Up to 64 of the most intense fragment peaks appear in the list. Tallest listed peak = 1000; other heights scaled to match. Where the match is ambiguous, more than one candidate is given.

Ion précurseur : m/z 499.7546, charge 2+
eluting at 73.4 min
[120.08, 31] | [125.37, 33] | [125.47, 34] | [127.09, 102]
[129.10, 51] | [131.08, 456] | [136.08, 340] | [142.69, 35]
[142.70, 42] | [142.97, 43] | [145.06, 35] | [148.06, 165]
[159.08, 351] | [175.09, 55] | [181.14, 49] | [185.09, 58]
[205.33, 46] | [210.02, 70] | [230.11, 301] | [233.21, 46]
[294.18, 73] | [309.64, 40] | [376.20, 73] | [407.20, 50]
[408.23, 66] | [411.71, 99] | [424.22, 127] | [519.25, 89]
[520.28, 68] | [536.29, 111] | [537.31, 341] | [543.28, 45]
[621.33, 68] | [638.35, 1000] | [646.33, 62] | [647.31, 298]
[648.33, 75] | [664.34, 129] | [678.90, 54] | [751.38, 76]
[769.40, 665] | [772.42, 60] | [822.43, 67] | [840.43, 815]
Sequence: SAAMTLNER(+6.02) (prob. 0.99)
Molecular formula: C33[13C]6H69N13O15S
Intensity explained: 67%
Backbone bonds with an ion: 6 of 8
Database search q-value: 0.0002
Organism: Homo sapiens
Precursor neutral mass: 997.495 Da
Identified fragments: 181.14 y1 | 424.22 y3 | 537.31 y4 | 638.35 y5 | 769.40 y6 | 840.43 y7 | 159.08 b2 | 230.11 b3 | 407.20 y3-NH3 | 520.28 y4-NH3 | 621.33 y5-NH3 | 751.38 y6-H2O | 376.20 y6-H2O++ | 822.43 y7-H2O | 411.71 y7-H2O++ | 131.08 a2

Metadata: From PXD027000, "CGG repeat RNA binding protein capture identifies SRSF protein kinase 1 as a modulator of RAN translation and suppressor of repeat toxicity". The biological material was derived from Homo sapiens. Sample details: strain: HEK293T; material: cells; extract: FLAG pull-down of PP7-tagged RNA. Proteolysis: trypsin. Precursors were fragmented using HCD; instrument: Orbitrap Fusion.